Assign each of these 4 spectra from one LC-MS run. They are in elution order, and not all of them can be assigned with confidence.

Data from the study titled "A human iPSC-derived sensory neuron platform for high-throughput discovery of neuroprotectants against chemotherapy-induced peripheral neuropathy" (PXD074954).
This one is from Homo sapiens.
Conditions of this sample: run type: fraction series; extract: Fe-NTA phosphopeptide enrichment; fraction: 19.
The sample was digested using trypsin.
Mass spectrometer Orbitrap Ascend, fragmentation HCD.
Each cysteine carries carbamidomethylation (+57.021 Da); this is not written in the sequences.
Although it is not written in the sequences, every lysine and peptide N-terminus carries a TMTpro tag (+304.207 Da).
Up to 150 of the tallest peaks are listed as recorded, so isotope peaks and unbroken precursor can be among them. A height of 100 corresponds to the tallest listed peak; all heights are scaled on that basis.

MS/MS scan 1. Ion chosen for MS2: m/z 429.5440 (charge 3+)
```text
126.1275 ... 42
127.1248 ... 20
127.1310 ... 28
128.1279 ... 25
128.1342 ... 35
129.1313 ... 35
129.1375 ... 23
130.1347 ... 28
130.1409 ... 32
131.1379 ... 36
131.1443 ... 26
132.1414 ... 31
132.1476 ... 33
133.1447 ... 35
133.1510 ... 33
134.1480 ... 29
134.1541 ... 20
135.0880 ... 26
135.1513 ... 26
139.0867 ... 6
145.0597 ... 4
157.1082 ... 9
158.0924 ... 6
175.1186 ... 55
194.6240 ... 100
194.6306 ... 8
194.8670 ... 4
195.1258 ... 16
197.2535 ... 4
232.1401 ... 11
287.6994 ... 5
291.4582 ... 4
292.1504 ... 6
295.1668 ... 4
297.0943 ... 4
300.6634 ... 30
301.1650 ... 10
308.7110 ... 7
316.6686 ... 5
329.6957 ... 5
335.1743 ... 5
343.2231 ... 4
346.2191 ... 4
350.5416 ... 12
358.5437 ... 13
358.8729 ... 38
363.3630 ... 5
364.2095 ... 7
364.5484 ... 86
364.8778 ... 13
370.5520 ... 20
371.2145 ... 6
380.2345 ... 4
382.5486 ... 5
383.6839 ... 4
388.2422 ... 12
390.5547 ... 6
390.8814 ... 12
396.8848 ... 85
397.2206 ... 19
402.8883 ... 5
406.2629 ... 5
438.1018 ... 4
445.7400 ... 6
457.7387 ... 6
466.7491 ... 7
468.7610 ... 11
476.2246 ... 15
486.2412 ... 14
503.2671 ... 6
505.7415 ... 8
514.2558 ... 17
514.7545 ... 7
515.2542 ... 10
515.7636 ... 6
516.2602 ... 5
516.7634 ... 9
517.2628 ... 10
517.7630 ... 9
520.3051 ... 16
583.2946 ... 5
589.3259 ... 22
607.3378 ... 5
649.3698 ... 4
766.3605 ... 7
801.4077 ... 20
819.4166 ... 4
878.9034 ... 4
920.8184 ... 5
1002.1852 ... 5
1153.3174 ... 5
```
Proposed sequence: TNS(+79.97)PDGRR - 0.99
Calculated monoisotopic mass: 1285.6101 Da
Assignments:
y1	175.1186
y3	388.2422
y3^2	194.6240
y4	503.2671
y5^2	300.6634
b1	406.2629
b2	520.3051
y1-H2O	157.1082
y1-NH3	158.0924
y3-NH3	371.2145
y4-NH3	486.2412
y5-NH3	583.2946
y5-NH3^2	292.1504
y6-H3PO4^2	335.1743
b3-H3PO4	589.3259
b5-H3PO4	801.4077
prec-H3PO4^3	396.8848
tag reporter	126.1275
tag reporter	127.1248
tag reporter	127.1310
tag reporter	128.1279
tag reporter	128.1342
tag reporter	129.1313
tag reporter	129.1375
tag reporter	130.1347
tag reporter	130.1409
tag reporter	131.1379
tag reporter	131.1443
tag reporter	132.1414
tag reporter	132.1476
tag reporter	133.1447
tag reporter	133.1510
tag reporter	134.1480
tag reporter	134.1541
tag reporter	135.1513
y3^2 M+1	195.1258
y5^2 M+1	301.1650
prec-H3PO4^3 M+1	397.2206

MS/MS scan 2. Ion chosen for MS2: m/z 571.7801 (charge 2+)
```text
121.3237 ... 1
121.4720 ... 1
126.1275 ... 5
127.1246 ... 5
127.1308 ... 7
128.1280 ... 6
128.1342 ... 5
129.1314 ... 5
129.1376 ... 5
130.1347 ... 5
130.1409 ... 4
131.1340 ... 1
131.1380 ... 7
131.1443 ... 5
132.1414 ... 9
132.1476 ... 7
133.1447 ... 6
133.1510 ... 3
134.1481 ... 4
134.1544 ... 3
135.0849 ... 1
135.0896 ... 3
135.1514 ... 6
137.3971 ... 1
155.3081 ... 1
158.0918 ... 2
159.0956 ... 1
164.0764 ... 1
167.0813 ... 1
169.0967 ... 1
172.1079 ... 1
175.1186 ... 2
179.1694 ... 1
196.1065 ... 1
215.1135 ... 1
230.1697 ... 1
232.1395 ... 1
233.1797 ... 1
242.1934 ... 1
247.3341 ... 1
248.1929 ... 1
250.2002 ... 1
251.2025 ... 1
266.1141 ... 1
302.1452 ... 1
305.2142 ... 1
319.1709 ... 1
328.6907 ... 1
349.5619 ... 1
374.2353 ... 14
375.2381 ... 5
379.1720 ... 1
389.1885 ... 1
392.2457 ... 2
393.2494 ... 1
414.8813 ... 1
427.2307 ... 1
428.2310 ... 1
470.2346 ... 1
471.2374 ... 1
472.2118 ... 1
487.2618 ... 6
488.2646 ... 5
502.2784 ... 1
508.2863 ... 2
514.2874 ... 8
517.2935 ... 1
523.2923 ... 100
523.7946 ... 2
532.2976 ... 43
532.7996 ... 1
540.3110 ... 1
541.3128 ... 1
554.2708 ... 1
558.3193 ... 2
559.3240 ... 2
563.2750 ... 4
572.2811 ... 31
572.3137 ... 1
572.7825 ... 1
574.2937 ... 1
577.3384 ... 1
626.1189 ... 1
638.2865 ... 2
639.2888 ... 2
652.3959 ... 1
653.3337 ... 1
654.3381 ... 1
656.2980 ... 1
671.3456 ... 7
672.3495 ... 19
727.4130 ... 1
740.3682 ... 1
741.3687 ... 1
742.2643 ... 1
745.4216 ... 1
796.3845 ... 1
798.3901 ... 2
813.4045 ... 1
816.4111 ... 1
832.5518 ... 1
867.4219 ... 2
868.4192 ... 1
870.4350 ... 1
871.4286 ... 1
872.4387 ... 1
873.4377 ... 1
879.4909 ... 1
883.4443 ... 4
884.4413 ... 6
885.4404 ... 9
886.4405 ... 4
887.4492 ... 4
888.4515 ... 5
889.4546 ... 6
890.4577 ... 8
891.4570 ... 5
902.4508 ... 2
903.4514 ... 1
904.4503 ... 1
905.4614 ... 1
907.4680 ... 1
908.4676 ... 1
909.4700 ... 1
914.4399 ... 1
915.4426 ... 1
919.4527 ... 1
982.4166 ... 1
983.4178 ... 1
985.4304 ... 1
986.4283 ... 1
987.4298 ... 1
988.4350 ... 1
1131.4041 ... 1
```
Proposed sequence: S(+79.97)PSPASGR - 0.85
Calculated monoisotopic mass: 1141.5453 Da
Assignments:
y1	175.1186
y2	232.1395
y3	319.1709
y5	487.2618
y6	574.2937
y7	671.3456
b1	472.2118
b3	656.2980
y1-NH3	158.0918
y2-NH3	215.1135
y3-NH3	302.1452
y5-NH3	470.2346
y7-H2O	653.3337
b3-H3PO4	558.3193
b3-H2O	638.2865
prec-NH3^2	563.2750
cleaved tag	305.2142
tag reporter	126.1275
tag reporter	127.1246
tag reporter	127.1308
tag reporter	128.1280
tag reporter	128.1342
tag reporter	129.1314
tag reporter	129.1376
tag reporter	130.1347
tag reporter	130.1409
tag reporter	131.1340
tag reporter	131.1380
tag reporter	131.1443
tag reporter	132.1414
tag reporter	132.1476
tag reporter	133.1447
tag reporter	133.1510
tag reporter	134.1481
tag reporter	134.1544
tag reporter	135.1514

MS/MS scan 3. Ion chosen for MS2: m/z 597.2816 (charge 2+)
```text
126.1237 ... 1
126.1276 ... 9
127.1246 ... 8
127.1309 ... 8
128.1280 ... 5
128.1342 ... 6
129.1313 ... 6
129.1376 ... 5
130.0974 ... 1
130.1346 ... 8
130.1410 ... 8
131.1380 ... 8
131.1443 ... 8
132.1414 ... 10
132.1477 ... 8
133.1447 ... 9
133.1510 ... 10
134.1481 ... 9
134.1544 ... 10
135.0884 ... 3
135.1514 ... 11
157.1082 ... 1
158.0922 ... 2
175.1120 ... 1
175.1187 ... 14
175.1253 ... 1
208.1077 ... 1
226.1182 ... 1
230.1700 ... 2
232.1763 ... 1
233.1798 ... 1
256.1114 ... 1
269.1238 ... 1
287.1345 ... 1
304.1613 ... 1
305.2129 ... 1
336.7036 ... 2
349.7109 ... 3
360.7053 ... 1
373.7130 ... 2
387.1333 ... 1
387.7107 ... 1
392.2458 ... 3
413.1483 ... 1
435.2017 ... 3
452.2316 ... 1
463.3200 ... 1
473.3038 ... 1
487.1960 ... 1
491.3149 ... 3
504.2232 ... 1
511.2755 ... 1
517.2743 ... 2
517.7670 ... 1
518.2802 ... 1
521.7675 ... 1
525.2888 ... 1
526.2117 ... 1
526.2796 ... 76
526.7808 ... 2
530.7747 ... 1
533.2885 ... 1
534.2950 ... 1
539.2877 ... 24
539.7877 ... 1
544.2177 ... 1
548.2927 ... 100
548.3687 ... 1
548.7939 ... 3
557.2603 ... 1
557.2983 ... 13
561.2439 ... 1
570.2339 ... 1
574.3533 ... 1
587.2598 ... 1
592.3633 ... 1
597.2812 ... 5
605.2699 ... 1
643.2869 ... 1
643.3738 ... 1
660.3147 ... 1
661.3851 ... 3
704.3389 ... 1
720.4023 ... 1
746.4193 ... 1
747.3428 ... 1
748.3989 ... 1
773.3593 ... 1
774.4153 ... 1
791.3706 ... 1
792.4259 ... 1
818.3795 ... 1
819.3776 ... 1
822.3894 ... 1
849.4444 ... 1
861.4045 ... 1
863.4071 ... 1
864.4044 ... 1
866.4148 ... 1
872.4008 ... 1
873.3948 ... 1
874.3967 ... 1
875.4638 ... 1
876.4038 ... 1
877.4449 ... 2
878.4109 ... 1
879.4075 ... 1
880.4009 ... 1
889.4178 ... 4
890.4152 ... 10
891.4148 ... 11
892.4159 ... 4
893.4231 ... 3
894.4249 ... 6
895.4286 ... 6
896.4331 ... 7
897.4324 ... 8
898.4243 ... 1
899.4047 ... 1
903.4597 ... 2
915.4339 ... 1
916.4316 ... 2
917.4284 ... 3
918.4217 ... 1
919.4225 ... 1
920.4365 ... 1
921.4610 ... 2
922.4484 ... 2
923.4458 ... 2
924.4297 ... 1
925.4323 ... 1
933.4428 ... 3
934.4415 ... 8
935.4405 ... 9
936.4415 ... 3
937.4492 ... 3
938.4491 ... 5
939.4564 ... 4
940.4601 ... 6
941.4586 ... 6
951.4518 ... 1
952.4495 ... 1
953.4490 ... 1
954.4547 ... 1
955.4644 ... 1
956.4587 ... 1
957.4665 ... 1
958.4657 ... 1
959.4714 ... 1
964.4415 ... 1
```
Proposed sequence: SVTS(+79.97)MER - 0.65 or SVT(+79.97)SMER - 0.30
The doubt is over which residue is modified.
Assignments for the leading candidate:
y1	175.1187
y2	304.1613
y3	435.2017
b1	392.2458
b2	491.3149
b3	592.3633
y1-H2O	157.1082
y1-NH3	158.0922
y2-NH3	287.1345
y4-H3PO4	504.2232
y5-H3PO4	605.2699
y6-H3PO4	704.3389
b2-H2O	473.3038
b3-H2O	574.3533
b4-H3PO4	661.3851
b5-H3PO4	792.4259
b6-H3PO4	921.4610
a2	463.3200
prec-H3PO4^2	548.2927
prec^2	597.2812
cleaved tag	305.2129
tag reporter	126.1237
tag reporter	126.1276
tag reporter	127.1246
tag reporter	127.1309
tag reporter	128.1280
tag reporter	128.1342
tag reporter	129.1313
tag reporter	129.1376
tag reporter	130.1346
tag reporter	130.1410
tag reporter	131.1380
tag reporter	131.1443
tag reporter	132.1414
tag reporter	132.1477
tag reporter	133.1447
tag reporter	133.1510
tag reporter	134.1481
tag reporter	134.1544
tag reporter	135.1514
prec-H3PO4^2 M+1	548.7939

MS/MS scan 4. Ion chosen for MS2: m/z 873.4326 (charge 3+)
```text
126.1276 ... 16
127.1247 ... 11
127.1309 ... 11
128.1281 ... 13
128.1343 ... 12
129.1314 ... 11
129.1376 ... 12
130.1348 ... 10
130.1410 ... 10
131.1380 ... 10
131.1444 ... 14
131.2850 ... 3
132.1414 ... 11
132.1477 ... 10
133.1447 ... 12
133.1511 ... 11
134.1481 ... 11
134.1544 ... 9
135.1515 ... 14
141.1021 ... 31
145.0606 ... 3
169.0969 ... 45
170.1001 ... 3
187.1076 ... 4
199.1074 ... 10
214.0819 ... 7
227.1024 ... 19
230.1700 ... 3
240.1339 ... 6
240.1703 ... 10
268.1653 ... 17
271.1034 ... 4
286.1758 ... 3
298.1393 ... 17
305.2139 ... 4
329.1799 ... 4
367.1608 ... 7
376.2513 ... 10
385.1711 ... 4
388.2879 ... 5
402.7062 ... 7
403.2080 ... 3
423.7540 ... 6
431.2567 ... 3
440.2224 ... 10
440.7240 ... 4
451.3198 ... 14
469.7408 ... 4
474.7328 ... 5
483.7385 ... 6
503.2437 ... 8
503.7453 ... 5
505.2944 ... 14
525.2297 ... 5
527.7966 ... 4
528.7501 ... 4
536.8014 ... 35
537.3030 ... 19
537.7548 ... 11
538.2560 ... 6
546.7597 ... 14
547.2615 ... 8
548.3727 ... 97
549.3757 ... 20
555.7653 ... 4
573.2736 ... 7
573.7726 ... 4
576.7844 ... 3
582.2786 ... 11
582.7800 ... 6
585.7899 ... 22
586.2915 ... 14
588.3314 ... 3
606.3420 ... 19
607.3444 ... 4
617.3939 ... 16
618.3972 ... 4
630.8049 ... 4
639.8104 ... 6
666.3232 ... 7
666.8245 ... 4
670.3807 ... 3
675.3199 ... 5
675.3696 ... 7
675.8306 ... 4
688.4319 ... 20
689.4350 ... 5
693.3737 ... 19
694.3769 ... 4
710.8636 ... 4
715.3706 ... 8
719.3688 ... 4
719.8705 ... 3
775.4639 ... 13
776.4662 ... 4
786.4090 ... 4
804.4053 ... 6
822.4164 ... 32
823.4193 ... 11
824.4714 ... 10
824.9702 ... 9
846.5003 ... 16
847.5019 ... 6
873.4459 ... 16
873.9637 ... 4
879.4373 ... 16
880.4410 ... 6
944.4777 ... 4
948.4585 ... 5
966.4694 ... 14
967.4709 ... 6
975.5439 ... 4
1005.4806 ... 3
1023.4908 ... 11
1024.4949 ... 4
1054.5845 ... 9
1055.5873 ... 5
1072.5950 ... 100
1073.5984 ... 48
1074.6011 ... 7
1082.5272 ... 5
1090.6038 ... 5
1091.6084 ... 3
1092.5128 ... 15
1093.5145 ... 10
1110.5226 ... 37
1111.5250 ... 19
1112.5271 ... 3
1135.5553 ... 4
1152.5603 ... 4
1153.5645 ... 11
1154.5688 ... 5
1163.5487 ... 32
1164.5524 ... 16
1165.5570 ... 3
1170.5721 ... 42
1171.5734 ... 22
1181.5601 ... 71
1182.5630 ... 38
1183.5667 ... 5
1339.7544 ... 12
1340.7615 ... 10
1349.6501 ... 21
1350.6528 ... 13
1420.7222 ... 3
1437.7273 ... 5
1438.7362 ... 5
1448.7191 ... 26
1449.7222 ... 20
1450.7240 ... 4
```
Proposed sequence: AETSEGSGSAPAVPEASAS(+79.97)PK - 0.99
Calculated monoisotopic mass: 2617.2770 Da
Assignments:
y1	451.3198
y2	548.3727
y3	715.3706
y4	786.4090
y6	944.4777
y8	1170.5721
y8^2	585.7899
y11	1437.7273
y11^2	719.3688
b1	376.2513
b2	505.2944
b3	606.3420
b4	693.3737
b5	822.4164
b6	879.4373
b7	966.4694
b8	1023.4908
b9	1110.5226
b10	1181.5601
b12	1349.6501
b13	1448.7191
y3-H3PO4	617.3939
y4-H3PO4	688.4319
y5-H3PO4	775.4639
y6-H3PO4	846.5003
y6-H3PO4^2	423.7540
y7-H3PO4	975.5439
y7-NH3^2	528.7501
y8-H3PO4	1072.5950
y8-H2O	1152.5603
y8-H3PO4^2	536.8014
y8-H2O^2	576.7844
y11-H3PO4	1339.7544
y11-H3PO4^2	670.3807
b3-H2O	588.3314
b4-H2O	675.3696
b5-H2O	804.4053
b7-H2O	948.4585
b8-H2O	1005.4806
b9-H2O	1092.5128
b10-H2O	1163.5487
a9	1082.5272
a10	1153.5645
a13	1420.7222
int(AP-CO)	141.1021
int(GS)	145.0606
int(AP)	169.0969
int(PE-CO)	199.1074
int(PE)	227.1024
int(APA)	240.1339
int(PAV)	268.1653
int(PEA)	298.1393
int(PEAS)	385.1711
cleaved tag	305.2139
tag reporter	126.1276
tag reporter	127.1247
tag reporter	127.1309
tag reporter	128.1281
tag reporter	128.1343
tag reporter	129.1314
tag reporter	129.1376
tag reporter	130.1348
tag reporter	130.1410
tag reporter	131.1380
tag reporter	131.1444
tag reporter	132.1414
tag reporter	132.1477
tag reporter	133.1447
tag reporter	133.1511
tag reporter	134.1481
tag reporter	134.1544
tag reporter	135.1515
int(AP) M+1	170.1001
y8-H3PO4^2 M+1	537.3030
y2 M+1	549.3757
y8^2 M+1	586.2915
b3 M+1	607.3444
y3-H3PO4 M+1	618.3972
y4-H3PO4 M+1	689.4350
b4 M+1	694.3769
y11^2 M+1	719.8705
y5-H3PO4 M+1	776.4662
b5 M+1	823.4193
y6-H3PO4 M+1	847.5019
b6 M+1	880.4410
b7 M+1	967.4709
b8 M+1	1024.4949
y8-H3PO4 M+1	1073.5984
y8-H3PO4 M+2	1074.6011
b9-H2O M+1	1093.5145
b9 M+1	1111.5250
b9 M+2	1112.5271
a10 M+1	1154.5688
b10-H2O M+1	1164.5524
b10-H2O M+2	1165.5570
y8 M+1	1171.5734
b10 M+1	1182.5630
b10 M+2	1183.5667
y11-H3PO4 M+1	1340.7615
b12 M+1	1350.6528
y11 M+1	1438.7362
b13 M+1	1449.7222
b13 M+2	1450.7240